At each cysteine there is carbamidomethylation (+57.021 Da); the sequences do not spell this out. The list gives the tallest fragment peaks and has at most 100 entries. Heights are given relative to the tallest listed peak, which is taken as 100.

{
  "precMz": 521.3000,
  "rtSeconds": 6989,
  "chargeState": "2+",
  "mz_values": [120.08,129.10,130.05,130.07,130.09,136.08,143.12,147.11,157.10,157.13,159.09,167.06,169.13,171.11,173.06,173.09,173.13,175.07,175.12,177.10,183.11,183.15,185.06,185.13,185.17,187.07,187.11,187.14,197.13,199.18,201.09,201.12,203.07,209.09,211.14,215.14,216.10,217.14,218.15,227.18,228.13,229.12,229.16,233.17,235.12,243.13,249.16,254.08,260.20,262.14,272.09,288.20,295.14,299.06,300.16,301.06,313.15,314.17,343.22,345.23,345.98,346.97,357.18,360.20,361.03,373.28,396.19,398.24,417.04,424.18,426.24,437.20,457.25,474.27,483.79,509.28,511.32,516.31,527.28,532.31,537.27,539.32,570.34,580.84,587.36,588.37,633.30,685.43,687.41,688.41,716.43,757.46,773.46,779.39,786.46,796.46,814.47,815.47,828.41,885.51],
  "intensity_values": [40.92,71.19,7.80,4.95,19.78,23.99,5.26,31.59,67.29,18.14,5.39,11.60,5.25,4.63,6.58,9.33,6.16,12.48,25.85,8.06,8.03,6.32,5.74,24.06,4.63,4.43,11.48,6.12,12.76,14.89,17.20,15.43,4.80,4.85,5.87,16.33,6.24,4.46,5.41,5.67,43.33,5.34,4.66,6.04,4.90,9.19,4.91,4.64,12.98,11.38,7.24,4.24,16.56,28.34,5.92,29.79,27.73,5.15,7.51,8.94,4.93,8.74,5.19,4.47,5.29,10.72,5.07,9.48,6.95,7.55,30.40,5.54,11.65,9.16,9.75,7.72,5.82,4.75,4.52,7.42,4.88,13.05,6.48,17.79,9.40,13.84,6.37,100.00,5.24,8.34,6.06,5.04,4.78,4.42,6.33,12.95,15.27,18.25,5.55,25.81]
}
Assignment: [+43.0058]-LAEPSQLLK
Certainty: secure
Other contenders: -
Modified residues: carbamylation on the N-terminus; Calculated mass: 1040.5866 Da; Matched intensity: 41%; Bonds covered: 7 of 8; Organism: Homo sapiens; Precursor neutral mass: 1040.585 Da; Stretches of unproven order: S5-Q6
What each peak is:
129.10	a1
130.09	y1-NH3
147.11	y1
157.10	b1
228.13	b2
260.20	y2
295.14	PSQ-H2O internal
313.15	PSQ internal
343.22	y6++
357.18	b3
373.28	y3
426.24	PSQL internal
539.32	PSQLL internal
588.37	y5
685.43	y6
796.46	y7-H2O
814.47	y7
885.51	y8

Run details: The sample comes from Homo sapiens. Sample details: run type: fraction series; strain: HEK293; material: cells; dose: 250 µg peptide; fraction: 02. enzyme=trypsin. Precursor fragmentation: HCD.